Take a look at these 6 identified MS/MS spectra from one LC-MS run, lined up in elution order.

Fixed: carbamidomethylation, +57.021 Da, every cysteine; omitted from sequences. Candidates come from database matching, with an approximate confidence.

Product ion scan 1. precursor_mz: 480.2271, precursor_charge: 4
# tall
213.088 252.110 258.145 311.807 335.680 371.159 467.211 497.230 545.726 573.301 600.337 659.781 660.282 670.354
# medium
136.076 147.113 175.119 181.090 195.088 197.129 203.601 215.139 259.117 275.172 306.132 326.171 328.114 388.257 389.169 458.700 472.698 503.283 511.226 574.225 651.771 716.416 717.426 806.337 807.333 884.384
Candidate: HNHQYGSHEIDPDLQK - 99%
Precursor mass error: +1.4 ppm
Organism: Gibberella zeae
Interpreted peaks: 136.076 is immonium Y | 147.113 is y1 | 195.088 is b3(2+) | 213.088 is DP internal | 252.110 is b2 | 258.145 is y2-NH3 | 259.117 is b4(2+) | 275.172 is y2 | 326.171 is IDP internal | 328.114 is DPD internal | 371.159 is b3-H2O | 388.257 is y3 | 389.169 is b3 | 503.283 is y4 | 545.726 is b9(2+) | 600.337 is y5 | 659.781 is b11(2+) | 660.282 is b11(2+) 13C | 806.337 is b7-H2O | 807.333 is b7-H2O 13C

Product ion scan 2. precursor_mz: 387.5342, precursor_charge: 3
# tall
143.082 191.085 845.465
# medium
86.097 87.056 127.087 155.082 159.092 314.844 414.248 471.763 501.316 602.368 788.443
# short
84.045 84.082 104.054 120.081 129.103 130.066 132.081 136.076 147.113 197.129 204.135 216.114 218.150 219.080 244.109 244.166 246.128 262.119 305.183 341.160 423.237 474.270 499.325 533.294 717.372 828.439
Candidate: SMPGWTTRPK - 99%
Precursor mass error: -0.0 ppm
Organism: Gibberella zeae
Interpreted peaks: 84.082 is immonium K-NH3 | 104.054 is immonium M | 127.087 is PG-CO internal | 129.103 is y1-H2O | 147.113 is y1 | 155.082 is PG internal | 159.092 is immonium W | 191.085 is a2 | 216.114 is GW-CO internal | 219.080 is b2 | 244.109 is GW internal | 244.166 is y2 | 314.844 is y8(3+) | 341.160 is PGW internal | 423.237 is y7(2+) | 471.763 is y8(2+) | 501.316 is y4 | 602.368 is y5 | 788.443 is y6 | 828.439 is y7-NH3 | 845.465 is y7

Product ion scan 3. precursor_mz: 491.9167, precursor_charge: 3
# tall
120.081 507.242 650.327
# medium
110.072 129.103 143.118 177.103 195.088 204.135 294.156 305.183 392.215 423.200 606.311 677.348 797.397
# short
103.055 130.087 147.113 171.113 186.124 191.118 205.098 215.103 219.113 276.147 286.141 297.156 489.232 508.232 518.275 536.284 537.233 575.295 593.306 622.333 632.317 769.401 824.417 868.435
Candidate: HGVEIGGFAVDSTGK - 99%
Precursor mass error: +1.6 ppm
Organism: Gibberella zeae
Interpreted peaks: 110.072 is immonium H | 120.081 is immonium F | 129.103 is y1-H2O | 130.087 is y1-NH3 | 143.118 is IG-CO internal | 147.113 is y1 | 171.113 is IG internal | 177.103 is GF-CO internal | 186.124 is y2-H2O | 191.118 is FA-CO internal | 195.088 is b2 | 204.135 is y2 | 205.098 is GF internal | 215.103 is VD internal | 219.113 is FA internal | 276.147 is b3-H2O | 286.141 is GVE internal | 294.156 is b3 | 297.156 is b6(2+) | 305.183 is y3 | 392.215 is y4 | 423.200 is b4 | 489.232 is y5-H2O | 507.242 is y5 | 518.275 is b5-H2O | 536.284 is b5 | 575.295 is b6-H2O | 593.306 is b6 | 606.311 is y6 | 622.333 is a7 | 632.317 is b7-H2O | 650.327 is b7 | 677.348 is y7 | 769.401 is a8 | 797.397 is b8 | 824.417 is y8 | 868.435 is b9

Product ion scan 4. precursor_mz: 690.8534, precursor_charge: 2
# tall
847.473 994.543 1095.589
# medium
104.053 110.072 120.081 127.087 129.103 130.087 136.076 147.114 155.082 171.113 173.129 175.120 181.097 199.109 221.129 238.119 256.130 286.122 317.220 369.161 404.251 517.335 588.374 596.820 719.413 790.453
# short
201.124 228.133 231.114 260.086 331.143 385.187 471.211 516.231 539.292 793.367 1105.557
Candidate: MGPTFGAMALSGLK - 99%
Precursor mass error: -1.4 ppm
Organism: Gibberella zeae
Interpreted peaks: 104.053 is immonium M | 120.081 is immonium F | 127.087 is GP-CO internal | 129.103 is y1-H2O | 130.087 is y1-NH3 | 147.114 is y1 | 155.082 is GP internal | 171.113 is GL internal | 173.129 is LS-CO internal | 181.097 is PT-H2O internal | 199.109 is PT internal | 201.124 is LS internal | 238.119 is GPT-H2O internal | 256.130 is GPT internal | 286.122 is b3 | 317.220 is y3 | 331.143 is GAMA internal | 369.161 is b4-H2O | 404.251 is y4 | 516.231 is b5-H2O | 517.335 is y5 | 539.292 is y11-H2O(2+) | 588.374 is y6 | 596.820 is y12(2+) | 719.413 is y7 | 790.453 is y8 | 847.473 is y9 | 994.543 is y10 | 1095.589 is y11

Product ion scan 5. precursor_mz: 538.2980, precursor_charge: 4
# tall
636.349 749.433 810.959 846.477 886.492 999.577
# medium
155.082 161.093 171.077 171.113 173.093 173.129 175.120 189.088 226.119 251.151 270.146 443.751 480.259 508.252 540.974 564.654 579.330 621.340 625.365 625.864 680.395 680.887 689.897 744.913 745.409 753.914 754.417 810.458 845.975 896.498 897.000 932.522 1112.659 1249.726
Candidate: STVATALEQHLLHLGVAAYR - 99%
Precursor mass error: -0.7 ppm
Organism: Gibberella zeae
Interpreted peaks: 155.082 is AT-H2O internal | 161.093 is a2 | 171.077 is b2-H2O | 171.113 is VA internal | 173.093 is AT internal | 175.120 is y1 | 189.088 is b2 | 251.151 is HL internal | 270.146 is b3-H2O | 443.751 is y8(2+) | 480.259 is y4 | 508.252 is LEQH internal | 579.330 is y5 | 625.365 is y11(2+) | 625.864 is y11(2+) 13C | 636.349 is y6 | 680.887 is y12-NH3(2+) | 744.913 is y13-H2O(2+) | 745.409 is y13-NH3(2+) | 749.433 is y7 | 753.914 is y13(2+) | 754.417 is y13(2+) 13C | 810.458 is y14(2+) | 810.959 is y14(2+) 13C | 845.975 is y15(2+) | 886.492 is y8 | 896.498 is y16(2+) | 897.000 is y16(2+) 13C | 999.577 is y9 | 1112.659 is y10 | 1249.726 is y11

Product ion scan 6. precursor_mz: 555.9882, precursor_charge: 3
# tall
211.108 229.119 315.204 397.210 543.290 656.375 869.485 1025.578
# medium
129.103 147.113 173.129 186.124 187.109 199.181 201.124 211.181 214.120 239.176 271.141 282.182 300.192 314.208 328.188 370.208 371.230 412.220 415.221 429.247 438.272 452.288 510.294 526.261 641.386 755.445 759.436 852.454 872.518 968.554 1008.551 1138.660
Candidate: [+42.0106]-SVVSLLGVNVLNNPAK - 99%
Precursor mass error: -2.0 ppm
Organism: Gibberella zeae
Interpreted peaks: 129.103 is y1-H2O | 147.113 is y1 | 186.124 is VN-CO internal | 187.109 is VS internal | 201.124 is a2 | 211.108 is b2-H2O | 214.120 is VN internal | 229.119 is b2 | 271.141 is GVN internal | 300.192 is a3 | 314.208 is SLL internal | 315.204 is y3 | 328.188 is b3 | 370.208 is GVNV internal | 371.230 is SLLG internal | 397.210 is b4-H2O | 412.220 is y4-NH3 | 415.221 is b4 | 429.247 is y4 | 510.294 is b5-H2O | 526.261 is y5-NH3 | 543.290 is y5 | 641.386 is b6 | 656.375 is y6 | 755.445 is y7 | 852.454 is y8-NH3 | 869.485 is y8 | 968.554 is y9 | 1008.551 is y10-NH3 | 1025.578 is y10 | 1138.660 is y11

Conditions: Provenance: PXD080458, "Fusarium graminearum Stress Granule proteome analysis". The sample originates from Fusarium graminearum. Sample conditions: extract: stress granule-enriched fraction. Digest: trypsin. Spectra from Q Exactive.